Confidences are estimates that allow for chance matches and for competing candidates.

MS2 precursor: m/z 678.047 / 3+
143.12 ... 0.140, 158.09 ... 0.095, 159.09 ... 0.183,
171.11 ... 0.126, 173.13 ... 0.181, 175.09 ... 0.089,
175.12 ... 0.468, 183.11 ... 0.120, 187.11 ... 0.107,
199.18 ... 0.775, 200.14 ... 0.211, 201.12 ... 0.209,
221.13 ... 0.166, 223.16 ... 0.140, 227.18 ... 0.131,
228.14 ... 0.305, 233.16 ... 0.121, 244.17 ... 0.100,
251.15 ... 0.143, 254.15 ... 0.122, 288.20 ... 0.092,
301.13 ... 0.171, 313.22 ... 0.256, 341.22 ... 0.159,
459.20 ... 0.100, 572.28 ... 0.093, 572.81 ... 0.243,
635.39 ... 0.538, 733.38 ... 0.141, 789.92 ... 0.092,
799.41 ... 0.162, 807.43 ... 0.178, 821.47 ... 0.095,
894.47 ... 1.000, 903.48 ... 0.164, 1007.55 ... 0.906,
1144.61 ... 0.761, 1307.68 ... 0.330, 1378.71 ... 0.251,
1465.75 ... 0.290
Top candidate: ILGGLLSAYHLSGDSLFLR (prob. 0.99)
PTMs: none; Share of listed intensity explained: 85%; Bonds covered: 13 of 18; Organism: Homo sapiens; Neutral mass: 2031.119 Da
Peak labels: 143.12 int. LG-CO, 158.09 y1-NH3, 171.11 int. LG, 173.13 int. LS-CO, 175.12 y1, 183.11 int. LS-H2O, 199.18 a2, 201.12 int. LS, 223.16 int. HL-CO, 227.18 b2, 228.14 int. LGG, 251.15 int. HL, 288.20 y2, 301.13 int. YH, 313.22 a4, 341.22 b4, 459.20 int. SAYH, 572.81 y10++, 635.39 y5, 733.38 y13++, 789.92 y14++, 807.43 y7, 894.47 y8, 903.48 y17++, 1007.55 y9, 1144.61 y10, 1307.68 y11, 1378.71 y12, 1465.75 y13

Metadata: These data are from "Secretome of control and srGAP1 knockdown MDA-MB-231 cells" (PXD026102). In terms of species, the sample is from Homo sapiens. The sample: strain: MDA-MB-231; material: conditioned medium (secretome); health: breast cancer; time: 48 h conditioning. Digestion was done with trypsin. The instrument in this experiment was Q Exactive HF.